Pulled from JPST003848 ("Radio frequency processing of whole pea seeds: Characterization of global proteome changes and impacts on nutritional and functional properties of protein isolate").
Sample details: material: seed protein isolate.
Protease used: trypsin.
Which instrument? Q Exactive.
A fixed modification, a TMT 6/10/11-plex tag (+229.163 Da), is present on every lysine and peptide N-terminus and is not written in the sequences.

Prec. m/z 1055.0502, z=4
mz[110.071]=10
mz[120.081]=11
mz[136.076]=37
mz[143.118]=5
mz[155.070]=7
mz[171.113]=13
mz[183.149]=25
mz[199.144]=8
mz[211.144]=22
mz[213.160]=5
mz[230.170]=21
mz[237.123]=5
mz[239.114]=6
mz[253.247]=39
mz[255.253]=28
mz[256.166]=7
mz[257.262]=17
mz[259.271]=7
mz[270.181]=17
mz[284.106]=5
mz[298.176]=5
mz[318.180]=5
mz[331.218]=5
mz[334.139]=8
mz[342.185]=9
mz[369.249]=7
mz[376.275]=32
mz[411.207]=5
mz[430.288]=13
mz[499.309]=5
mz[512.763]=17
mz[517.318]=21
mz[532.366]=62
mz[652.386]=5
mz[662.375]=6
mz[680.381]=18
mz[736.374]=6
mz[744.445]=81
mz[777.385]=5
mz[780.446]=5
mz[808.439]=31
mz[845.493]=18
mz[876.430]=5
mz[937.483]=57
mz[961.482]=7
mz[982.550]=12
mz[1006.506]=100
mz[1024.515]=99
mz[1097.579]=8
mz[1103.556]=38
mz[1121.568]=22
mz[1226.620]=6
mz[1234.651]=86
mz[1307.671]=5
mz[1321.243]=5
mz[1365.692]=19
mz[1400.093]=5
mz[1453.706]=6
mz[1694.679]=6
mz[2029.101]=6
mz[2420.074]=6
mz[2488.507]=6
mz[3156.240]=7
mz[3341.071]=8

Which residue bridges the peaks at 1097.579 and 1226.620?
A difference of 129.041 is observed; it matches glutamate (E), residue mass 129.043.

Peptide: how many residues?
34 residues long.

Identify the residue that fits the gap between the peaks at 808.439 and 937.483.
The peaks are 129.044 apart, matching glutamate (E) with residue mass 129.043.

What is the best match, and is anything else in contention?
TVSYQESPIMSTYLVAVVVGLFDYVEDHTPDGVK
Match confidence: 0.99
Lower-ranked matches: none in contention

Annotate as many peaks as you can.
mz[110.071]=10 [imm. H]
mz[120.081]=11 [imm. F]
mz[136.076]=37 [imm. Y]
mz[143.118]=5 [int. VA-CO]
mz[155.070]=7 [?]
mz[171.113]=13 [int. VA]
mz[183.149]=25 [int. PI-CO]
mz[199.144]=8 [int. VV]
mz[211.144]=22 [int. PI]
mz[213.160]=5 [int. LV]
mz[230.170]=21 [whole tag]
mz[237.123]=5 [?]
mz[239.114]=6 [int. HT]
mz[253.247]=39 [?]
mz[255.253]=28 [?]
mz[256.166]=7 [int. VVG]
mz[257.262]=17 [?]
mz[259.271]=7 [?]
mz[270.181]=17 [int. VAV]
mz[284.106]=5 [?]
mz[298.176]=5 [int. SPI]
mz[318.180]=5 [int. GLF]
mz[331.218]=5 [b1]
mz[334.139]=8 [?]
mz[342.185]=9 [int. PIM]
mz[369.249]=7 [int. VAVV]
mz[376.275]=32 [y1]
mz[411.207]=5 [?]
mz[430.288]=13 [b2]
mz[499.309]=5 [b3-H2O]
mz[512.763]=17 [?]
mz[517.318]=21 [b3]
mz[532.366]=62 [y3]
mz[652.386]=5 [a4]
mz[662.375]=6 [b4-H2O]
mz[680.381]=18 [b4]
mz[736.374]=6 [y11-NH3 2+]
mz[744.445]=81 [y5]
mz[777.385]=5 [?]
mz[780.446]=5 [a5]
mz[808.439]=31 [b5]
mz[845.493]=18 [y6]
mz[876.430]=5 [?]
mz[937.483]=57 [b6]
mz[961.482]=7 [?]
mz[982.550]=12 [y7]
mz[1006.506]=100 [b7-H2O]
mz[1024.515]=99 [b7]
mz[1097.579]=8 [y8]
mz[1103.556]=38 [b8-H2O]
mz[1121.568]=22 [b8]
mz[1226.620]=6 [y9]
mz[1234.651]=86 [b9]
mz[1307.671]=5 [y10-H2O]
mz[1321.243]=5 [?]
mz[1365.692]=19 [b10]
mz[1400.093]=5 [?]
mz[1453.706]=6 [?]
mz[1694.679]=6 [?]
mz[2029.101]=6 [?]
mz[2420.074]=6 [?]
mz[2488.507]=6 [?]
mz[3156.240]=7 [?]
mz[3341.071]=8 [?]

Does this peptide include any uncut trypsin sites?
None were missed.